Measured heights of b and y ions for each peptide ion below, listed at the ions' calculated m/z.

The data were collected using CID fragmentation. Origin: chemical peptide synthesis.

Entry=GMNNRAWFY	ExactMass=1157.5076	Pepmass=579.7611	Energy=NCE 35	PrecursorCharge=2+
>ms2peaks
489.224  999 b8++
830.373  935 b7
329.150  730 y2
977.441  457 b8
644.293  222 b6
182.081  143 y1
515.229  131 y3
573.256  78 b5
485.730  57 y7++
970.453  51 y7
415.690  39 b7++
551.250  28 y8++
856.410  23 y6
742.367  13 y5
417.155  9 b4
189.069  8 b2
303.112  7 b3
586.266  5 y4
287.132  2 b5++
322.650  1 b6++

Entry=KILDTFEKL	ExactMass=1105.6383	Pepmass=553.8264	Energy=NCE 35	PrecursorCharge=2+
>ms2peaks
865.467  999 y7
847.456  973 b7
978.551  639 y8
536.308  629 y4
470.297  511 b4
637.356  503 y5
488.279  404 b8++
752.383  350 y6
260.197  260 y2
975.551  209 b8
718.413  182 b6
242.186  122 b2
355.270  118 b3
571.345  78 b5
389.239  71 y3
424.232  70 b7++
433.237  12 y7++
359.710  10 b6++
319.181  9 y5++
286.176  8 b5++

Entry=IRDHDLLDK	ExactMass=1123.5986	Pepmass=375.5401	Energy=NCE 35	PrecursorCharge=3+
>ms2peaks
319.156  999 b5++
489.754  670 b8++
262.140  449 y2
488.308  275 y4
603.335  236 y5
432.240  199 b7++
147.113  174 y1
637.305  124 b5
522.278  104 b4
385.219  65 b3
506.265  42 y8++
750.389  40 b6
270.192  29 b2
244.658  28 y4++
428.214  22 y7++
302.171  15 y5++
375.224  13 y3
375.698  13 b6++
131.574  9 y2++
863.473  3 b7
188.116  2 y3++
740.394  1 y6
193.113  1 b3++
370.701  1 y6++
855.421  1 y7